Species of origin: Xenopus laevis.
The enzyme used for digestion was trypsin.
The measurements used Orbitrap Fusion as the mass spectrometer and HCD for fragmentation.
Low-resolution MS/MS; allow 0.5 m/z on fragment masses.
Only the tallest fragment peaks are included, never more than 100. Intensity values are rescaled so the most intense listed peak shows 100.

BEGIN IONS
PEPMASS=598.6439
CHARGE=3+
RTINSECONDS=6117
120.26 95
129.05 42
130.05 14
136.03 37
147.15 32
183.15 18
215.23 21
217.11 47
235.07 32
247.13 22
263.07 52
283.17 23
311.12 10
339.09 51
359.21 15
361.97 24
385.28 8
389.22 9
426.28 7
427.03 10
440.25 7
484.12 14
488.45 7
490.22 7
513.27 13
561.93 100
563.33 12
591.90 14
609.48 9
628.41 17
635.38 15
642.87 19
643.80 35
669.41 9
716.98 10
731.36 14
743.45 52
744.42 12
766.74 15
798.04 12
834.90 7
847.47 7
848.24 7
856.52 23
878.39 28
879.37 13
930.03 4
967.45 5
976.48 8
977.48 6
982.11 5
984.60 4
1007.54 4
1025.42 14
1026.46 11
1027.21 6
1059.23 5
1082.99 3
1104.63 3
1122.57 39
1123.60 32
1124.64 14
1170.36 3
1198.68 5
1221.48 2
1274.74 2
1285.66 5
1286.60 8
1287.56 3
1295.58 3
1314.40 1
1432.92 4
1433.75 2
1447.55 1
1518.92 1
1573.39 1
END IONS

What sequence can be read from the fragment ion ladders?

The precursor m/z of 598.6439 at charge 3+ translates to a neutral mass of 1792.910 Da.

y ions in order from the C-terminus, measured from water plus a proton (19.018):
y1 147.15: +128.13 = K/Q
y3 389.22: +242.07 = a gap that could be E + L/I, or K/Q + N
y4 488.45: +99.23 = V
y6 731.36: +242.91 = a gap that could be D + K/Q, or E + N, or G + W, or R + S
y7 878.39: +147.03 = F
y8 1025.42: +147.03 = F
y9 1122.57: +97.15 = P
y10 1285.66: +163.09 = Y
y11 1432.92: +147.26 = F
Step from the final y ion to the whole peptide (MH+): 361.00 = a gap, left open

b-ion ladder, read starting at the N-terminus, from a single proton (1.007):
b2 263.07: +262.06 = a gap that could be D + F, or D + M(+15.99), or M + M, or V + Y
b3 361.97: +98.90 = V
b? 1518.92: +1156.95 = a gap, left open
From the last b ion to the whole peptide (MH+, less water): 256.99 = a gap that could be A + W, or E + K/Q, or R + T

Given the precursor mass, the b ion at 1518.92 and the y ion at 389.22 break bonds that are 113.22 apart: L/I
Given the precursor mass, the b ion at 1518.92 and the y ion at 147.15 break bonds that are 128.85 apart: E

That gives [262.06 Da]VFYPFF[242.91 Da]VLE(K/Q); these steps do not settle the rest. L = Leu or Ile.

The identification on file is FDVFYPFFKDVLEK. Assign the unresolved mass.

262.06 = FD (calculated 262.095)
242.91 = KD (calculated 243.122)
Total: 1792.908 Da calculated, 1792.910 Da from the precursor.

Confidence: 0.99
Peak annotations: imm. F (120.26); y1-H2O (129.05); imm. Y (136.03); y1 (147.15); a2 (235.07); b2 (263.07); b3 (361.97); b6++ (385.28); y3 (389.22); y7++ (440.25); y4 (488.45); y8++ (513.27); y9++ (561.93); y10++ (643.80); y11++ (716.98); y6 (731.36); y12++ (766.74); y7 (878.39); y7 isotope (879.37); y8-H2O (1007.54); y8 (1025.42); y8 isotope (1026.46); y9-H2O (1104.63); y9 (1122.57); y9 isotope (1123.60); y10 (1285.66); y11 (1432.92); y11 isotope (1433.75); b12 (1518.92)